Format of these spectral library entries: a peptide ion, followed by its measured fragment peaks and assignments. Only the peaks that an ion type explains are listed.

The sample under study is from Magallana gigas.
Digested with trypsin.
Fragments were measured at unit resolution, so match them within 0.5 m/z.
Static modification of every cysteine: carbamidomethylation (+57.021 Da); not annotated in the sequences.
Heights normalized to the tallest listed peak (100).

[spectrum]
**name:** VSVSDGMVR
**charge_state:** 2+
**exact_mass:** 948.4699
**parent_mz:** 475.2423
mz  intensity [%]  label
159.14  8  a2
175.10  5  y1
187.09  21  b2
268.20  26  b3-H2O
274.22  6  y2
286.29  3  b3
355.26  5  b4-H2O
373.33  14  b4 or y7-H2O 2+
382.33  35  y7 2+
405.31  4  y3
462.32  21  y4
466.41  65  parent-H2O 2+
488.25  6  b5
559.32  3  y5-H2O
577.25  24  y5
578.27  8  y5 iso1
658.28  4  b7-H2O
664.33  100  y6
665.32  27  y6 iso1
757.38  4  b8-H2O
763.39  77  y7
764.41  33  y7 iso1
775.35  3  b8
832.40  3  y8-H2O
850.42  18  y8
851.40  9  y8 iso1
Confidence in the match: very high, 99%

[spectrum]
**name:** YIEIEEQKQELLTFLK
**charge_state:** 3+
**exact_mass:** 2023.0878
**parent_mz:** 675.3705
mz  intensity [%]  label
249.24  7  a2
277.26  4  b2
406.32  3  b3
508.40  4  y4
560.57  3  y9 2+
581.59  3  b9 2+
624.58  3  y10 2+
646.07  7  b10 2+
648.45  3  b5
734.60  4  y6
753.63  11  y12 2+
777.53  3  b6
810.22  17  y13 2+
863.54  3  y7
865.76  14  y14-H2O 2+
874.73  100  y14 2+
991.64  2  y8
Confidence in the match: very high, 99%

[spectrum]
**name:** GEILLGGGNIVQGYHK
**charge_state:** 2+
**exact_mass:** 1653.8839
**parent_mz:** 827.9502
mz  intensity [%]  label
300.27  14  b3
413.26  18  b4
498.36  9  a5
504.25  18  y4
526.33  7  b5
565.37  8  b6-H2O or y11 2+
614.33  7  y5-H2O
615.25  10  y5-NH3
621.97  18  y12 2+
632.32  17  y5
678.56  26  y13 2+
731.41  18  y6
732.38  7  y6 iso1
735.06  28  y14 2+
818.78  22  parent-H2O 2+
844.53  6  y7
958.42  10  y8
959.45  6  y8 iso1
998.46  6  y9-NH3
1015.42  19  y9
1016.54  9  y9 iso1
1023.67  9  b11
1024.53  6  b11 iso1
1055.52  7  y10-NH3
1072.51  32  y10
1073.54  16  y10 iso1
1112.59  8  y11-NH3
1129.52  100  y11
1130.51  61  y11 iso1
1151.60  9  b12
1152.57  7  b12 iso1
1242.60  26  y12
1243.63  14  y12 iso1
1508.66  6  b15
Confidence in the match: very high, 99%

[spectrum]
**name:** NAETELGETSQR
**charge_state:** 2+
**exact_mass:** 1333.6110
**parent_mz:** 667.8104
mz  intensity [%]  label
303.30  4  y2
315.22  7  b3
390.30  17  y3
391.27  5  y3 iso1
416.30  6  b4
491.31  33  y4
492.31  7  y4 iso1
527.25  13  b5-H2O
545.23  20  b5
546.33  4  b5 iso1
575.41  11  y10 2+
610.78  4  y11 2+
620.31  17  y5
621.31  5  y5 iso1
640.34  15  b6-H2O
641.37  27  b6-NH3
658.58  100  parent-H2O 2+
677.36  89  y6
678.35  23  y6 iso1
698.35  5  b7-NH3
715.34  5  b7
790.45  41  y7
791.40  12  y7 iso1
826.45  5  b8-H2O
827.45  8  b8-NH3
844.42  12  b8
845.46  7  b8 iso1
919.46  22  y8
920.48  9  y8 iso1
927.44  5  b9-H2O
945.41  12  b9
946.48  4  b9 iso1
1020.47  33  y9
1021.46  18  y9 iso1
1032.33  5  b10
1149.54  13  y10
1150.51  5  y10 iso1
Confidence in the match: very high, 99%